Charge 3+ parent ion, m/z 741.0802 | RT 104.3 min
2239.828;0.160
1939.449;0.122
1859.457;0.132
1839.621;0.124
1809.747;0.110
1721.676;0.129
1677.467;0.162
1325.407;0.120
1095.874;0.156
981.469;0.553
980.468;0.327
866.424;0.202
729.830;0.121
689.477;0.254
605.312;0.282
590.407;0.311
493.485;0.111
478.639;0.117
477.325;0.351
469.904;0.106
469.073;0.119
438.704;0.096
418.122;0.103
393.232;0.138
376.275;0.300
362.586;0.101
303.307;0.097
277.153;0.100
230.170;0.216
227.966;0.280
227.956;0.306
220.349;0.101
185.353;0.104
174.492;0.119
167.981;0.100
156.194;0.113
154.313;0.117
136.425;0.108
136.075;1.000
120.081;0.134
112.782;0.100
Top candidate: [TMT6plex]-YPDFNNYLIYVLTK[TMT6plex] (prob. 99%)
Modified residues: a TMT 6/10/11-plex tag on the N-terminus and a TMT 6/10/11-plex tag on K14 | Precursor error: -2.2 ppm | Share of listed intensity explained: 46% | Taxon: Drosophila melanogaster | Precursor neutral mass: 2220.219 Da
Labelled peaks:
376.275  y1 +K[TMT6plex]
477.325  y2 +T
590.407  y3 +L
689.477  y4 +V
393.232  b1 +[TMT6plex]-Y
605.312  b3 +PD
866.424  b5 +FN
980.468  b6 +N
277.153  int YL
120.081  F immonium
136.075  Y immonium
230.170  whole tag

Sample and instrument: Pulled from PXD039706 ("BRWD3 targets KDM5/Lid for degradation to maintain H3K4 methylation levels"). Organism(s): Drosophila melanogaster. Experimental condition: material: embryos; time: 18-24 h after egg laying; extract: anti-HA immunoprecipitation; mixed conditions: BRWD3-HA IP and Oregon-R control IP, 3 replicates each. The protease here was trypsin. Fragmentation: HCD; instrument: Orbitrap Fusion.